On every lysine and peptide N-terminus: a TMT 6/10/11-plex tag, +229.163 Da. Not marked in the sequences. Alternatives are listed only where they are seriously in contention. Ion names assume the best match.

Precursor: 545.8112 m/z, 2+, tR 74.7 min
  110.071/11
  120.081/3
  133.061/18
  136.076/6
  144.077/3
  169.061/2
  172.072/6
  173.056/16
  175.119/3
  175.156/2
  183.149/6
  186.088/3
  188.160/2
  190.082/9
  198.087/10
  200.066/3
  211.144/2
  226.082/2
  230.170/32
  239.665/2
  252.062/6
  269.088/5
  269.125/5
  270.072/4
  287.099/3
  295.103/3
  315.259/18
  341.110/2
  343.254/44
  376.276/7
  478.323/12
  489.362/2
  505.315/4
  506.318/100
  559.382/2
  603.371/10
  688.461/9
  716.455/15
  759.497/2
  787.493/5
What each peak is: 133.06 = y1 +N | 190.08 = y2 +G | 343.25 = b1 +L | 506.32 = b2 +Y | 603.37 = b3 +P | 716.46 = b4 +I | 787.49 = b5 +A | 172.07 = y2-H2O | 173.06 = y2-NH3 | 287.10 = y3-NH3 | 315.26 = a1 | 478.32 = a2 | 688.46 = a4 | 759.50 = a5 | 183.15 = PI-CO internal | 186.09 = AN internal | 211.14 = PI internal | 136.08 = immonium Y | 230.17 = cleaved tag
Call: LYPIANGN
Confidence: near certain, 99%
Molecular formula: C47[13C]4H80N11[15N]O14
Precursor mass error: +5.2 ppm
Share of listed intensity explained: 79%
Bonds covered: 7 of 7
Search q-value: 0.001
From protein: Carbonic anhydrase 1 (CA1, P00915)
Taxon: Homo sapiens
Observed mass: 1089.608 Da
Order not shown by the fragments: none

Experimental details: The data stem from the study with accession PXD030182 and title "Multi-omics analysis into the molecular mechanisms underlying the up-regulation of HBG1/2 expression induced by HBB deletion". Biological source: Homo sapiens. Sample conditions: strain: HUDEP2; material: cells; mixed conditions: wild type and HBB knockout. Protease for the digest: trypsin. Fragmentation: HCD; instrument: LTQ Orbitrap.